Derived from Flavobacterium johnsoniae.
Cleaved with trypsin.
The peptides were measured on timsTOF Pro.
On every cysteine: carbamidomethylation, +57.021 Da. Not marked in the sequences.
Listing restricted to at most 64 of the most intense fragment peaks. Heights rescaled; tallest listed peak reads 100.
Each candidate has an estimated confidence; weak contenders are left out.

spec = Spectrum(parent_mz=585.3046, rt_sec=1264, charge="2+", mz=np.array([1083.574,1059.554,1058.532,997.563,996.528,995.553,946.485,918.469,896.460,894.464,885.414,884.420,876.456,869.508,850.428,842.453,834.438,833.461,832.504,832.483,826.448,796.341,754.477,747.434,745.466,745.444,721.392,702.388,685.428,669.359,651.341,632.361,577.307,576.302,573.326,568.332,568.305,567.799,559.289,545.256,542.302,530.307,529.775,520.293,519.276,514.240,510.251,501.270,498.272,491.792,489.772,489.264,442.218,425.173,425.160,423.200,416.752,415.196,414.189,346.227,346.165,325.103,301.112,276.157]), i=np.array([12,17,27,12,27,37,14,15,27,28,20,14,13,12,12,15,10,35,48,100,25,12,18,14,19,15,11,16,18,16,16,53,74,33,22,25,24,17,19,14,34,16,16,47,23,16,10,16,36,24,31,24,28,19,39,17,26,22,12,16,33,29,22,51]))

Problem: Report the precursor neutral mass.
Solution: Computed: 1168.595 Da. Method: (m/z − 1.00728) × 2.

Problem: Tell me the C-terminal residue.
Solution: That is lysine (K).

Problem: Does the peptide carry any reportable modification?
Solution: No.

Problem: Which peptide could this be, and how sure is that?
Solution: SSYSLIKDEK (firm)

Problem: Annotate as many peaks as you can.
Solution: y2+ at 276.157 | y4+ at 519.276 | y5+ at 632.361 | y6+ at 745.444 | y7+ at 832.483 | y8+ at 995.553 | y8++ at 498.272 | b4+ at 425.160 | b6+ at 651.341 | b8+ at 894.464 | y4-H2O+ at 501.270 | y8-H2O++ at 489.264 | b8-H2O+ at 876.456 | prec-H2O++ at 576.302

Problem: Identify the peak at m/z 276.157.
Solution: The m/z 276.157 peak is y2+, meaning the last 2 residues (EK), charge 1+.